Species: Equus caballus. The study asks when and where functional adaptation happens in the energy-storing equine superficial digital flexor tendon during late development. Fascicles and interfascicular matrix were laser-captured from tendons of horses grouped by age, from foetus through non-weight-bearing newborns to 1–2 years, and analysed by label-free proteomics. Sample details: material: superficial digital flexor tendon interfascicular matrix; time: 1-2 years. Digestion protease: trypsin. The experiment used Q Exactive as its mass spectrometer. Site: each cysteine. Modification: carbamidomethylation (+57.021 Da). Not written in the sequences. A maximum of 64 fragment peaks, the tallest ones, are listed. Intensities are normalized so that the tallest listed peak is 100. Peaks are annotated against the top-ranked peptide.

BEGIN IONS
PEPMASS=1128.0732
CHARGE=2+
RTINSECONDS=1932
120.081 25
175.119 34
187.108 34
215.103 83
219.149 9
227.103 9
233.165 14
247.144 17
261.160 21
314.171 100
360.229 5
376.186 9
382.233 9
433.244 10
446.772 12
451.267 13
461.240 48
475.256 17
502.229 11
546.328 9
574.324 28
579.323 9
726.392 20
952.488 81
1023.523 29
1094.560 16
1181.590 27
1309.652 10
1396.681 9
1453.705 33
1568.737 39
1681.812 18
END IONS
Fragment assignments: imm. F = 120.08, y1 = 175.12, a2 = 187.11, b2 = 215.10, int(VF-CO) = 219.15, int(PE) = 227.10, int(FL-CO) = 233.17, int(VF) = 247.14, int(FL) = 261.16, b3 = 314.17, int(VFL) = 360.23, a4 = 433.24, y3 = 451.27, b4 = 461.24, int(PEFQ) = 502.23, a5 = 546.33, b5 = 574.32, y4 = 579.32, y5 = 726.39, y7 = 952.49, y8 = 1023.52, y9 = 1094.56, y10 = 1181.59, y11 = 1309.65, y12 = 1396.68, y13 = 1453.71, y14 = 1568.74, y15 = 1681.81
Leading candidate: DVVFLIDGSQSAAPEFQYIR
Match confidence: 99%
Matched intensity: 94%; Backbone bonds with an ion: 16 of 19; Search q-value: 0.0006; Protein match: Collagen alpha-3(VI) chain (COL6A3, A0A5F5PTP6); Taxon: Equus caballus; Observed mass: 2254.132 Da; Residues the ladder does not order: D1-V2, P14-E15, Y18-I19